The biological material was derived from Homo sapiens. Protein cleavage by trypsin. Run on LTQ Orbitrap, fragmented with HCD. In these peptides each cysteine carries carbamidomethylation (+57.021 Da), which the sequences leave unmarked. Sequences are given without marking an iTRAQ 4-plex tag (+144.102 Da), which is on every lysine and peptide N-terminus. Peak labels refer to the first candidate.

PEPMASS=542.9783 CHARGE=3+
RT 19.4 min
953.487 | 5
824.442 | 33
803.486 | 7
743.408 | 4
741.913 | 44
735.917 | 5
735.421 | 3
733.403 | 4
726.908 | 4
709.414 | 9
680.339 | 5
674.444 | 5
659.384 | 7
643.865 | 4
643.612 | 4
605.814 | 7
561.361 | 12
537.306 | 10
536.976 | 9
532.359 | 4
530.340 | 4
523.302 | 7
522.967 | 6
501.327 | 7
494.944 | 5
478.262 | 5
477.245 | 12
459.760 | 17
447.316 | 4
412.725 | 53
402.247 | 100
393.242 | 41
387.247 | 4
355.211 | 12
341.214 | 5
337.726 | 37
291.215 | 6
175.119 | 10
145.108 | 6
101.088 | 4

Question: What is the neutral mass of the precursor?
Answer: Mass (neutral) 1625.913 Da, computed as (m/z − 1.00728) × 3.

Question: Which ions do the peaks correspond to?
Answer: [(175.119, "y1"), (447.316, "y2"), (561.361, "y3"), (674.444, "y4"), (337.726, "y4^2"), (803.486, "y5"), (402.247, "y5^2"), (459.760, "y6^2"), (605.814, "y8^2"), (709.414, "b3"), (355.211, "b3^2"), (824.442, "b4"), (412.725, "b4^2"), (953.487, "b5"), (477.245, "b5^2"), (726.908, "b8^2"), (393.242, "y5-18^2"), (536.976, "parent-18^3"), (537.306, "parent-17^3"), (387.247, "int NK"), (145.108, "cleaved tag")]

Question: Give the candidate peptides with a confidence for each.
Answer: KYEDEINKR (99%)

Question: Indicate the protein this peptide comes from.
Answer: Keratin, type II cytoskeletal 5 (KRT5, P13647), residues 257 to 265; number of other genes with the same peptide: 9.

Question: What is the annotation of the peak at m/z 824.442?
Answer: m/z 824.442: b4, the first 4 residues (KYED), charge 1+.

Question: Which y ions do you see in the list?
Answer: y1, y2, y3, y4, y5, y6 and y8.